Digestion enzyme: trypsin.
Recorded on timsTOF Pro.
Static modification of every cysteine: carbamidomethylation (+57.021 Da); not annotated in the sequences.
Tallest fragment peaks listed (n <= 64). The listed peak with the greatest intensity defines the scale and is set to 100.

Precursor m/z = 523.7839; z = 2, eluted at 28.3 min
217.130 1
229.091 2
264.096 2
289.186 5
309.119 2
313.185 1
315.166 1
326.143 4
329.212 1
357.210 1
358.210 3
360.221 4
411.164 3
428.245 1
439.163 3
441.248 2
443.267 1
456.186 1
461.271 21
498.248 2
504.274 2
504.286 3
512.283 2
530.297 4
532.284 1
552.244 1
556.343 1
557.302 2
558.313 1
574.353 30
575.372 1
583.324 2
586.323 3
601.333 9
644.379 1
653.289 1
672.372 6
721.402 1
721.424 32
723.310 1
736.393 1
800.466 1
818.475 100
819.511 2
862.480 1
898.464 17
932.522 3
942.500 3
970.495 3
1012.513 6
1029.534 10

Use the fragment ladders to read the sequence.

The precursor, m/z 523.7839 with charge state 2+, has neutral mass 1045.553 Da.

Starting from water plus a proton (19.018), the y series reads from the C-terminus:
y(n) 289.186: +270.168 = unidentified residues
y(n) 360.221: +71.035 = A
y(n) 461.271: +101.050 = T
y(n) 574.353: +113.082 = L/I
y(n) 721.424: +147.071 = F
y(n) 818.475: +97.051 = P
y(n) 932.522: +114.047 = N
From the final y ion to the whole peptide (MH+): 114.04 = N

Reading the b ions from the N-terminus, with a proton (1.007) as the start:
b2 229.091: +228.084 = a gap, perhaps M + P, or N + N
b3 326.143: +97.052 = P

These steps get as far as NNPFLTA{270.168}, leaving the gaps open. Mass does not tell L from I, so L stands for either.

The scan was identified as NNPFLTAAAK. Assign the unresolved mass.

- AAK: calculated 270.169, observed 270.168
Peptide mass: 1045.556 Da (calculated).

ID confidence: confident
Interpreted peaks: b2 (229.091), y3 (289.186), b3-NH3 (309.119), internal TAAA (315.166), b3 (326.143), internal LTAA (357.210), internal PFL (358.210), y4 (360.221), y5-H2O (443.267), b4-NH3 (456.186), y5 (461.271), internal PFLTA (530.297), y6-H2O (556.343), y6 (574.353), internal PFLTAA (601.333), y7 (721.424), y8-H2O (800.466), y8 (818.475), y9 (932.522)